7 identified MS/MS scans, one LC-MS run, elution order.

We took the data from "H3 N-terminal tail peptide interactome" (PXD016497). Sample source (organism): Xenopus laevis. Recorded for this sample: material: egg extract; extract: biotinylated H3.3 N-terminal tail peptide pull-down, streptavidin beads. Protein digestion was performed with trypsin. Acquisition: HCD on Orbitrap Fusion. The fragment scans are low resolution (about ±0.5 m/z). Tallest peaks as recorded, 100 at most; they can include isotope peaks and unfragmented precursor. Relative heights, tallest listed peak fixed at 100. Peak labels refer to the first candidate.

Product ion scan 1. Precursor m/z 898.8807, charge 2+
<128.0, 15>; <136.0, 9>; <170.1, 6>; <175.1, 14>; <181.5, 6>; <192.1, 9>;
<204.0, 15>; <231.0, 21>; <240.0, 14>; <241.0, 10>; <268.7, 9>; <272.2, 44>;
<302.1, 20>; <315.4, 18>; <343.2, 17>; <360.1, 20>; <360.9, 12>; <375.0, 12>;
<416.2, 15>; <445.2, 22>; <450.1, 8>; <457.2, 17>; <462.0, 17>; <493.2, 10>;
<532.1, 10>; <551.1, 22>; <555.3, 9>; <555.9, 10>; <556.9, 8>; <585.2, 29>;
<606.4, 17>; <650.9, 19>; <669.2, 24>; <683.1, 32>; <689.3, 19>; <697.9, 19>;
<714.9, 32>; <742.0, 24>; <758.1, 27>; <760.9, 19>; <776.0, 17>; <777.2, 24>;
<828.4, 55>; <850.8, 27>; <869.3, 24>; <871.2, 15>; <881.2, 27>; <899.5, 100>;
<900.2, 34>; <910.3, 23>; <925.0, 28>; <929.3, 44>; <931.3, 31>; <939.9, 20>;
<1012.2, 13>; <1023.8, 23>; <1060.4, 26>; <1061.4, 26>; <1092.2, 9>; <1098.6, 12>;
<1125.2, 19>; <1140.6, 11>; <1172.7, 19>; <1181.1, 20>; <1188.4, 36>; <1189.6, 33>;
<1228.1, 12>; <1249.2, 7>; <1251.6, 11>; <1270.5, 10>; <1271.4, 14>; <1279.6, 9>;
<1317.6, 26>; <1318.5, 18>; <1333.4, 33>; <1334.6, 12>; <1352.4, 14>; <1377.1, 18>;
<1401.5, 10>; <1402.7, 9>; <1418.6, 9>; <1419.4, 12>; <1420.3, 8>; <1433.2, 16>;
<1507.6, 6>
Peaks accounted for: y1 +R (175.1) | y2 +P (272.2) | y3 +A (343.2) | y4 +N (457.2) | y5 +Q (585.2) | y7 +NE (828.4) | y8 +T (929.3) | y9 +M (1060.4) | y10 +Q (1188.4) | y11 +E (1317.6) | y12 +T (1418.6) | y12-NH3 (1401.5) | b5-H2O (462.0) | b14-H2O (1507.6) | a3 (204.0) | y10 M+1 (1189.6) | y11 M+1 (1318.5) | y12-NH3 M+1 (1402.7)
Best hit: SGSM(ox)TEQMTNEQNAPR, probability 99%

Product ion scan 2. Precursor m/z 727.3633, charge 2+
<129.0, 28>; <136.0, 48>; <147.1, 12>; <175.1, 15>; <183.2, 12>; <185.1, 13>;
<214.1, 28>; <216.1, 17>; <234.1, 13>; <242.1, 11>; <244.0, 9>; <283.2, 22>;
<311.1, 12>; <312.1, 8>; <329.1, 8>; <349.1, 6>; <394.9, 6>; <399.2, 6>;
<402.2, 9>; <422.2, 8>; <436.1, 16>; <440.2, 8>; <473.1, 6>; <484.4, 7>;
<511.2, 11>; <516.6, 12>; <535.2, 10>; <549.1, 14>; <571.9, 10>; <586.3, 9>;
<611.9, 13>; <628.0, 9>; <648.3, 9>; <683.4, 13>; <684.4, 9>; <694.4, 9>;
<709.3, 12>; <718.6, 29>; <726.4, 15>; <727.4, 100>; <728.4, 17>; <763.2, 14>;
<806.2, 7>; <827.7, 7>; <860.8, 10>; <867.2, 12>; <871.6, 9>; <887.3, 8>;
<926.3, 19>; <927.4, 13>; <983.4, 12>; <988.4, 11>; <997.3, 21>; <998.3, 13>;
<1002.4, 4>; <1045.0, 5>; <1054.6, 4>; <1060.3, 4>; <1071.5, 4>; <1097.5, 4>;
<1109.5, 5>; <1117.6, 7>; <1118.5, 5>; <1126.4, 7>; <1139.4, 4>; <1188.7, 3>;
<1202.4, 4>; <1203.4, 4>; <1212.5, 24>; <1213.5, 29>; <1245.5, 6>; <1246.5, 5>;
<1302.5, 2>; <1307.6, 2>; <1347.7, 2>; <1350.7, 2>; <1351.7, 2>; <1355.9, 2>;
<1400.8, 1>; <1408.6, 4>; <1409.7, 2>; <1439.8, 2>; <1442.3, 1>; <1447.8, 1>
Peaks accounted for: y1 +K (147.1) | y2 +S (234.1) | y3 +D (349.1) | y4 +S (436.1) | y5 +L (549.1) | y6 +V (648.3) | y7 +D (763.2) | y8 +Y (926.3) | y9 +A (997.3) | y11 +SQ (1212.5) | b2 +QI (242.1) | b3 +S (329.1) | b7 (806.2) | y1-H2O (129.0) | b3-H2O (311.1) | b4-NH3 (440.2) | b5-NH3 (511.2) | b8-H2O (887.3) | b11-H2O (1202.4) | b11-NH3 (1203.4) | a2 (214.1) | p-H2O(2+) (718.6) | imm(Y) (136.0) | y8 M+1 (927.4) | y9 M+1 (998.3)
Best hit: QISQAYDVLSDSK, probability 99%

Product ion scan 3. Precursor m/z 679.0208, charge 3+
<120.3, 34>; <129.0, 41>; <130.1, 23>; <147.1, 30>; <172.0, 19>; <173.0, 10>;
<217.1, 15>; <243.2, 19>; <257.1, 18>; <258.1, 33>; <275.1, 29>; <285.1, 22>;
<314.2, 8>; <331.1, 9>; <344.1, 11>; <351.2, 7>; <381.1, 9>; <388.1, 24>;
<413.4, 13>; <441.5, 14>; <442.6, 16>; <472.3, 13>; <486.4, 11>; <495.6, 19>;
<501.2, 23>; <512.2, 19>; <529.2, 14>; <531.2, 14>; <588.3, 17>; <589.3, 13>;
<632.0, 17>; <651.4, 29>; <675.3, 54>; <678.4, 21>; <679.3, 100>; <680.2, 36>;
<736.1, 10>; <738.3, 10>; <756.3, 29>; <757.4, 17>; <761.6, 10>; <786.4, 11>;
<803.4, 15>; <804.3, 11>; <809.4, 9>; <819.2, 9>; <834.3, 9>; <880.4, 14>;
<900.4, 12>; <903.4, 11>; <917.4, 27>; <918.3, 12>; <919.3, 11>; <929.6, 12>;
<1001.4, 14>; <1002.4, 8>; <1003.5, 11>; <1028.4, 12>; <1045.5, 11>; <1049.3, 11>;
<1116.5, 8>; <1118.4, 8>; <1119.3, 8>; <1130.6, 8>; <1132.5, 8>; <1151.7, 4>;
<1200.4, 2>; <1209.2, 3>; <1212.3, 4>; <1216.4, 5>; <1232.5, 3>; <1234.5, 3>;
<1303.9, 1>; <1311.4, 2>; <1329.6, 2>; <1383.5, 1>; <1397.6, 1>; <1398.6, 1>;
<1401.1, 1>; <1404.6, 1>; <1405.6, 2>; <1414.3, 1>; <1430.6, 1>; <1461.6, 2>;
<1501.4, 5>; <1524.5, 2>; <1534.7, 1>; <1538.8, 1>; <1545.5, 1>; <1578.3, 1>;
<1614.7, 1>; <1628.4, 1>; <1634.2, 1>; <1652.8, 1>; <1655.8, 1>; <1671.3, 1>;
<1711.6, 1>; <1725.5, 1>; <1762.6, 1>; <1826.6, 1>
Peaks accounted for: y1 +K (147.1) | y2 +Q (275.1) | y3 +I (388.1) | y4 +L (501.2) | y5 +S (588.3) | y6 +S (675.3) | y7 +Q (803.4) | y8 +N (917.4) | y10 +GA (1045.5) | y11 +S (1132.5) | b2 +NG (172.0) | b3 +I (285.1) | b5 +KV (512.2) | b6(2+) +D (314.2) | b7 +E (756.3) | b8 +F (903.4) | b9(2+) +S (495.6) | b11 +GA (1118.4) | b12 +N (1232.5) | b15 +QSS (1534.7) | y1-H2O (129.0) | y2-NH3 (258.1) | y7-NH3 (786.4) | y8-NH3 (900.4) | y10-NH3 (1028.4) | b7-H2O (738.3) | b14-NH3 (1430.6) | a3 or y2-H2O (257.1) | b7 M+1 (757.4) | y8 M+1 (918.3)
Best hit: NGIKVDEFSGANQSSLIQK, probability 99%

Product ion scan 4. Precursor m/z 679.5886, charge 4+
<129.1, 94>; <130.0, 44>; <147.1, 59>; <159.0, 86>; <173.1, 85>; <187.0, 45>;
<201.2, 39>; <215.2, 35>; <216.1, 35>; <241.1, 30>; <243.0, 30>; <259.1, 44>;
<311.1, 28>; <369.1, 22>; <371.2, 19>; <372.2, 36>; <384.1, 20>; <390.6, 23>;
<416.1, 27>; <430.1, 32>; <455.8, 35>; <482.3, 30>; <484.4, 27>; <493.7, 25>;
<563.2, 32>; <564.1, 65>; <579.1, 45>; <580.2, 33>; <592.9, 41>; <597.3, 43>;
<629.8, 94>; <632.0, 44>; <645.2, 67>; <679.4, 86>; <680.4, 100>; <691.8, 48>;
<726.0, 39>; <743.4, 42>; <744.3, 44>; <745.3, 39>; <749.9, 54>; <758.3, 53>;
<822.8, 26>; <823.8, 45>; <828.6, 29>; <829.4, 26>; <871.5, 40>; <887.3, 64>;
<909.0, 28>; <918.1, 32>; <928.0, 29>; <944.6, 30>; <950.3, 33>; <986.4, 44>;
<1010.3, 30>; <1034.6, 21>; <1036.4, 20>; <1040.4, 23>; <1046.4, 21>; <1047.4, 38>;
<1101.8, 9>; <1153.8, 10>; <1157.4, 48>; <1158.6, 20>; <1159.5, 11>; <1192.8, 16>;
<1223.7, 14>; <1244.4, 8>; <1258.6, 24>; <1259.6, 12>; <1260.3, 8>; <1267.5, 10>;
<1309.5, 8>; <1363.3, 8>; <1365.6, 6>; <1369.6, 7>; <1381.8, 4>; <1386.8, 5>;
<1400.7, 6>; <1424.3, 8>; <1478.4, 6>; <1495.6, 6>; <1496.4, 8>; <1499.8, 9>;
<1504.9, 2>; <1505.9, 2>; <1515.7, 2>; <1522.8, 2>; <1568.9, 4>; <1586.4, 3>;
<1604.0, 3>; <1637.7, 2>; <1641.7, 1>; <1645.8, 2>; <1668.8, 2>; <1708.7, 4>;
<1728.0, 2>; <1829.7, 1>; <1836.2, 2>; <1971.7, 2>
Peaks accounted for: y1 +K (147.1) | y3 +RL (416.1) | y5 +ND (645.2) | y6 +V (744.3) | y8 +EL (986.4) | y8(2+) (493.7) | y11 +GNT (1258.6) | y12 +Q (1386.8) | y13 +E (1515.7) | y14(2+) +E (822.8) | y15(2+) +E (887.3) | b2 +IS (201.2) | b17 (1971.7) | b18(2+) +V (1036.4) | y12-NH3 (1369.6) | b3-H2O (311.1) | b13-H2O (1496.4) | a2 (173.1) | y11(2+) or y16(3+) (629.8) | y13(2+) or b13(2+) (758.3) | y11 M+1 (1259.6)
Best hit: ISQLEEELEEEQGNTELVNDRLK, probability 99%

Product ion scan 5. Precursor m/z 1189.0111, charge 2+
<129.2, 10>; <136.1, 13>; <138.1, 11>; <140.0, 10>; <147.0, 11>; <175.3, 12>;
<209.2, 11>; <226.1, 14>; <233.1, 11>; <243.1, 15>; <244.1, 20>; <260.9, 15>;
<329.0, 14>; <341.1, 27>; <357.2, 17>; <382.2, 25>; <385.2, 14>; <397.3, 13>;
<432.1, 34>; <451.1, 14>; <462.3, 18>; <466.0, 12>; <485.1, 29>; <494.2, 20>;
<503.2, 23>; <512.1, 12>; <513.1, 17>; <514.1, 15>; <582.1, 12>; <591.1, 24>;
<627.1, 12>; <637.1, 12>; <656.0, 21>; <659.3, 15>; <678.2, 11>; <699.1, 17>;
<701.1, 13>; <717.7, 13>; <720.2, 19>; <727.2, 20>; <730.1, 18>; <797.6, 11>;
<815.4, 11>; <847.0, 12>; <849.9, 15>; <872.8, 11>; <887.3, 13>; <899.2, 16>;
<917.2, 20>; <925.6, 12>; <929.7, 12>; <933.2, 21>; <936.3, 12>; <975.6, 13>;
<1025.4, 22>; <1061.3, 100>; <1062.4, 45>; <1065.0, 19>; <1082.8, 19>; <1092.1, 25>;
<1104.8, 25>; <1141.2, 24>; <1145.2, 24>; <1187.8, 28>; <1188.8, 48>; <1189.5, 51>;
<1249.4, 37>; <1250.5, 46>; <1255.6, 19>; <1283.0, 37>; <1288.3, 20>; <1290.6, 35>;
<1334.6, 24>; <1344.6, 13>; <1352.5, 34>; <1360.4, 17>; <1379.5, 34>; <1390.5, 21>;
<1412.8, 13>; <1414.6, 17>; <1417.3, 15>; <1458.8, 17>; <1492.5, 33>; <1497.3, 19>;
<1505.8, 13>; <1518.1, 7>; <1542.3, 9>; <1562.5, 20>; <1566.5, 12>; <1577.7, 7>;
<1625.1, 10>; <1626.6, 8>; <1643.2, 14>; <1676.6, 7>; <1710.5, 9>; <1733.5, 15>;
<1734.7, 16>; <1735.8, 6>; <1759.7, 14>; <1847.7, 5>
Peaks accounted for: y1 +K (147.0) | y4 +EGE (462.3) | y5 +E (591.1) | y6 +E (720.2) | y9 +PED (1061.3) | y11 +GM (1249.4) | y14 +ALE (1562.5) | y15 +N (1676.6) | y16 +G (1733.5) | b2 +ME (260.9) | b4 +NG (432.1) | b7 +VLG (701.1) | b8 +N (815.4) | y12-H2O (1360.4) | b2-H2O (243.1) | b3-H2O (357.2) | b5-H2O (513.1) | b6-NH3 (627.1) | a2 (233.1) | a5 (503.2) | y9 M+1 (1062.4) | y16 M+1 (1734.7)
Best hit: MENGVLGNALEGMPEDEEEGEK, probability 99%

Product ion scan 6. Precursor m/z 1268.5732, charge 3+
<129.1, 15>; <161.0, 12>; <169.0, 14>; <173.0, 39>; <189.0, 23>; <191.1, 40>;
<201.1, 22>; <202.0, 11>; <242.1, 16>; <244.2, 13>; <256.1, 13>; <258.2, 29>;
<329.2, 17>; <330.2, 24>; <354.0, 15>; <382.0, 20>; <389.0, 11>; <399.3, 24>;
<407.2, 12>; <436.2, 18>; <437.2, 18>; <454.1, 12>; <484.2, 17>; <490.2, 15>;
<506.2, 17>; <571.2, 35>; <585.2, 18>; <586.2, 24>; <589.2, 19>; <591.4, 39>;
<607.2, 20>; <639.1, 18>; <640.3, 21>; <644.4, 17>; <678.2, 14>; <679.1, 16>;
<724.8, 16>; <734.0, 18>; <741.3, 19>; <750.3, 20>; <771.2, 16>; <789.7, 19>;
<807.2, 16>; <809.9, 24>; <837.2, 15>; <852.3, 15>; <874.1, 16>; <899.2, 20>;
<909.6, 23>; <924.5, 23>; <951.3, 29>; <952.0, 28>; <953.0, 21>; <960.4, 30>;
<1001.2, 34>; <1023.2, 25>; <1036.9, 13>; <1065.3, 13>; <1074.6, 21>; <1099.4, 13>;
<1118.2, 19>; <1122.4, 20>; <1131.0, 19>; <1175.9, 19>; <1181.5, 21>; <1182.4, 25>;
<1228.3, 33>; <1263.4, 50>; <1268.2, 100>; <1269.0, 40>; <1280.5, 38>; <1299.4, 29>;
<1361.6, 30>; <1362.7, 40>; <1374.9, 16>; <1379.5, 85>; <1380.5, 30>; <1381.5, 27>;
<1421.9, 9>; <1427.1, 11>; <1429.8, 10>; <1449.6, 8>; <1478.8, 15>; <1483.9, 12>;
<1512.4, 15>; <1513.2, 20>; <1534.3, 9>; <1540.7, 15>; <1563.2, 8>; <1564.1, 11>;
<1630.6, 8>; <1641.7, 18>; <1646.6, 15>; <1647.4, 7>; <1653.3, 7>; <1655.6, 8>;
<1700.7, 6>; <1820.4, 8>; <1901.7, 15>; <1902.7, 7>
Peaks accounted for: y2 +TA (191.1) | y4 +ES (407.2) | y5 +V (506.2) | y6 +T (607.2) | y7 +A (678.2) | b2 +QE (258.2) | b4 +PV (454.1) | b6 +AN (639.1) | b13 (1181.5) | b13(2+) (591.4) | b14 +V (1280.5) | b15 +V (1379.5) | b30(2+) (1513.2) | b31(2+) +T (1564.1) | y2-H2O (173.0) | y6-H2O (589.2) | b4-H2O (436.2) | b8-NH3 (750.3) | b15-H2O (1361.6) | b15-NH3 (1362.7) | b15 M+1 (1380.5)
Best hit: QEPVANGAGNGDAVVPTNEEAEKAEEASMETATVESTA, probability 90%

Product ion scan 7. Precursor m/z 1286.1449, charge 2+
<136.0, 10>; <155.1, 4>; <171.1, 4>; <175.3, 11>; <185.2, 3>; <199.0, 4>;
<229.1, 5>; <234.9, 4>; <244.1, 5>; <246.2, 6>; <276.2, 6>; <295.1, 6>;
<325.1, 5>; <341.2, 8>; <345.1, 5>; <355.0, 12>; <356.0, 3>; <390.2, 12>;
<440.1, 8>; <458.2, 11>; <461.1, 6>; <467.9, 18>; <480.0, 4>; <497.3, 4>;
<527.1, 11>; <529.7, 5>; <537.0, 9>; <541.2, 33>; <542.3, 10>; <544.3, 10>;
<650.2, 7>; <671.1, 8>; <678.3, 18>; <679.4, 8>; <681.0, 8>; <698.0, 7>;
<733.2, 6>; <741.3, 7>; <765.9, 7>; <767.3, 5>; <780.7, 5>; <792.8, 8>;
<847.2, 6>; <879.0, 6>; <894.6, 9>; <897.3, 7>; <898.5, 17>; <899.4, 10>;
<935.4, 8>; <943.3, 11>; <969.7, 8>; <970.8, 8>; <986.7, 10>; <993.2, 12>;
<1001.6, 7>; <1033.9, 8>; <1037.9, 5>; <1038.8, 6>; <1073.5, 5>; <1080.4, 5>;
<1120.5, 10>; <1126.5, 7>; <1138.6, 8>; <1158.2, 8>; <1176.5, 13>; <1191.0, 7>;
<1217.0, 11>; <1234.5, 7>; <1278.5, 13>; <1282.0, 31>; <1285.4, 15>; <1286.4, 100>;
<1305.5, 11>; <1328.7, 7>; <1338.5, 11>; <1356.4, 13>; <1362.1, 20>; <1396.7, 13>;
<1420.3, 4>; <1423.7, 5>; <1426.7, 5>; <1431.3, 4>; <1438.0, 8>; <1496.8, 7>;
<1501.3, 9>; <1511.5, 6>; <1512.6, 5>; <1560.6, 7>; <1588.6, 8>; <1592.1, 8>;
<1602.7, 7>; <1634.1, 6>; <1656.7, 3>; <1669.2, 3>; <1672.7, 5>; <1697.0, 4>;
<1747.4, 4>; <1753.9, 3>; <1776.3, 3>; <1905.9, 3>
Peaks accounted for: y3 +VAR (345.1) | y5 +PV (541.2) | y6 +H (678.3) | y10 (1120.5) | y12 +YL (1396.7) | b3 +(pyro)-QEN (355.0) | b11 (1338.5) | y2-NH3 (229.1) | b6-H2O (650.2) | a4 (440.1) | imm(Y) (136.0) | b3 M+1 (356.0) | y5 M+1 (542.3) | y6 M+1 (679.4)
Best hit: (pyro)-QENLSIDTQYYLSQQVHPVVAR, probability 99%